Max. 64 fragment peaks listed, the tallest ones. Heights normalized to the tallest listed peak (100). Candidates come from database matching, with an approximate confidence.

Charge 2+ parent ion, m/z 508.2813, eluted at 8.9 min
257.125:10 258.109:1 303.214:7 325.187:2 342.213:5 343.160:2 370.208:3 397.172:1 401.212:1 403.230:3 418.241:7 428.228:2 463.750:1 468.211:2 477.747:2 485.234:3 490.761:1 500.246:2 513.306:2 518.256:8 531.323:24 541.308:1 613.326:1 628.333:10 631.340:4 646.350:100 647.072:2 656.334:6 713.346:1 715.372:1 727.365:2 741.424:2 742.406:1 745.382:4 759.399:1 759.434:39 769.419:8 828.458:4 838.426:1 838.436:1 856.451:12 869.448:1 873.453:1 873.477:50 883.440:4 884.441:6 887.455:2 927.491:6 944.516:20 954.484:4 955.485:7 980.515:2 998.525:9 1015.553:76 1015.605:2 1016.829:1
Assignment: AANIDLDRK
Match probability: 99%
Next best: none in contention
Calculated mass: 1014.5458 Da
Precursor error: +2.2 ppm
Matched intensity: 78%
Cleavages seen: 8 of 8
Protein match: Large ribosomal subunit protein bL20 (rplT, B2ULJ1)
Residues: 85-93
Organism: Akkermansia muciniphila
Neutral mass: 1014.548 Da
Peak identities: 646.350 y5+, 1015.553 precursor+, 873.477 y7+, 759.434 y6+, 531.323 y4+, 944.516 y8+, 856.451 y7-NH3+, 257.125 b3+, 418.241 y3+, 303.214 y2+, 927.491 y8-NH3+, 342.213 a4+, 485.234 b5+, 370.208 b4+, 741.424 y6-H2O+, 343.160 internal NID, 500.246 internal DLDR, 468.211 b5-NH3+, 401.212 y3-NH3+, 869.448 b8+, 713.346 b7+, 742.406 y6-NH3+

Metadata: The sample is from Akkermansia muciniphila ATCC BAA-835. Sample conditions: strain: ATCC BAA-835; treatment: monoculture; medium: BHI base medium; material: cell pellet; time: 24 h. Peptides were produced with trypsin as the protease. For these measurements the instrument was timsTOF Pro.